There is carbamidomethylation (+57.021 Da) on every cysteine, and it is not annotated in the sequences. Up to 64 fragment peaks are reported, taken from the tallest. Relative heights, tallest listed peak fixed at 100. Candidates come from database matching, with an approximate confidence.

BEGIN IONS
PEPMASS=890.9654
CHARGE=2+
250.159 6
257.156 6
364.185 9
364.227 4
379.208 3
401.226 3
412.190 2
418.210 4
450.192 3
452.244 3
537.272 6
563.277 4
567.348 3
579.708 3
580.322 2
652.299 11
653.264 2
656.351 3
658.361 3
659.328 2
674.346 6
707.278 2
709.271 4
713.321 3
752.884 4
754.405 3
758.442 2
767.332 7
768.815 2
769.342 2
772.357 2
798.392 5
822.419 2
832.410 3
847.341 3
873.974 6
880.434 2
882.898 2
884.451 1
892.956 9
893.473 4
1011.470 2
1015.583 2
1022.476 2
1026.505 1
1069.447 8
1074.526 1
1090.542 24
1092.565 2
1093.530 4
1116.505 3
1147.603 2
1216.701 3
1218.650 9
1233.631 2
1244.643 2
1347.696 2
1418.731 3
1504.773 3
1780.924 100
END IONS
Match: YLSAQKPLLN[+0.9840]DSQFR (prob. 0.95)
Formula: C80H125N21O25 | Monoisotopic mass: 1779.9155 Da | Matched intensity: 26% | Bonds covered: 7 of 14 | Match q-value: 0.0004 | Protein: Carnitine O-palmitoyltransferase 2, mitochondrial (Cpt2, P52825) | Protein positions: 64-78 | Organism: Mus musculus | Measured neutral mass: 1779.916 Da | Residues the ladder does not order: Y1-L2, A4-Q5, P7-L9, S12-R15
Ions assigned:
  537.272 y4
  652.299 y5
  767.332 y6
  1090.542 y9
  1218.650 y10
  1504.773 y13
  752.884 y13++
  364.185 b3
  563.277 b5
  1244.643 b11
  674.346 b6-NH3

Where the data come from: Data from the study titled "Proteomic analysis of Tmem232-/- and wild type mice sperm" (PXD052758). The sample was sourced from Mus musculus. Sample conditions: material: sperm from caudal epididymis; time: 8 weeks old; multiplexed genotypes: Tmem232 knockout and wild type. The digest was prepared with trypsin. Instrument | timsTOF Pro. Peaks come from MaxQuant's processed lists, in which most multiply charged fragments are given as 1+.